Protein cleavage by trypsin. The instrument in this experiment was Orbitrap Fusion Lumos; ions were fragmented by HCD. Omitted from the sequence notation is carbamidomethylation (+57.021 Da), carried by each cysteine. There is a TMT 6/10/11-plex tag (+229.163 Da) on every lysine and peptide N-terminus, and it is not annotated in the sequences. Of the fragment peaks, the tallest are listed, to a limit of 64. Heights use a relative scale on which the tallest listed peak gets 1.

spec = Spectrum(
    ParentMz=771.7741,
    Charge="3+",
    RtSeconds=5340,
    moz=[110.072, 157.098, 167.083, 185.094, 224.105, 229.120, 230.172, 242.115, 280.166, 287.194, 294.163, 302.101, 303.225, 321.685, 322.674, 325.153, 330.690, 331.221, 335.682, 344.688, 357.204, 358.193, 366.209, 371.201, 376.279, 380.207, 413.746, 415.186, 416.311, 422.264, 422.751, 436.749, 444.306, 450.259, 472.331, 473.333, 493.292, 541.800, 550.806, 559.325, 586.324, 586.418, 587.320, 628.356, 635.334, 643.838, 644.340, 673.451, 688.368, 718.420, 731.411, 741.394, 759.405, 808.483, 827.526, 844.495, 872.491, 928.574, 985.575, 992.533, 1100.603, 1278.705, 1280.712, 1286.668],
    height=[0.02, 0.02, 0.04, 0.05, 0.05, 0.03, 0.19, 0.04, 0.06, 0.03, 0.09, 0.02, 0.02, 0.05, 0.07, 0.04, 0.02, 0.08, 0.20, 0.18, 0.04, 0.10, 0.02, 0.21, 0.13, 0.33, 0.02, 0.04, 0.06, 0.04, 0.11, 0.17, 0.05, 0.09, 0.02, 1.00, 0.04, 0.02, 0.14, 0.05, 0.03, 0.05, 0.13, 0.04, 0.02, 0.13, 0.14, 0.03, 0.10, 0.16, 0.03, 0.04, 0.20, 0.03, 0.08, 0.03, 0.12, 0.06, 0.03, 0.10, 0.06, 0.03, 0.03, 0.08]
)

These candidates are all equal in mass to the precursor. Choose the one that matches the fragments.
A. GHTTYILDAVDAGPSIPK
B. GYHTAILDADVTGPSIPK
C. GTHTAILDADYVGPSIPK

Candidate B. For the b and y ions, the match counts are 6 for A, 23 for B and 6 for C.

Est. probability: 0.99
Ion assignments: 110.07 H immonium, 157.10 int(PS-CO), 167.08 int(PS-H2O), 185.09 int(PS), 224.11 int(GPS-H2O), 229.12 int(LD), 230.17 intact tag, 242.12 int(GPS), 287.19 b1, 294.16 b3^2+, 302.10 int(DAD), 335.68 b4-H2O^2+, 344.69 b4^2+, 371.20 b5-H2O^2+, 376.28 y1, 380.21 b5^2+, 415.19 int(LDAD), 422.26 a2, 436.75 b6^2+, 450.26 b2, 473.33 y2, 493.29 b7^2+, 541.80 b8-H2O^2+, 550.81 b8^2+, 559.33 a3, 586.32 b9^2+, 586.42 y3, 587.32 b3, 643.84 b10^2+, 644.34 b10^2+ iso1, 673.45 y4, 688.37 b4, 731.41 a5, 741.39 b5-H2O, 759.41 b5, 827.53 y6, 844.50 a6, 872.49 b6, 928.57 y7, 985.58 b7, 1100.60 b8, 1286.67 b10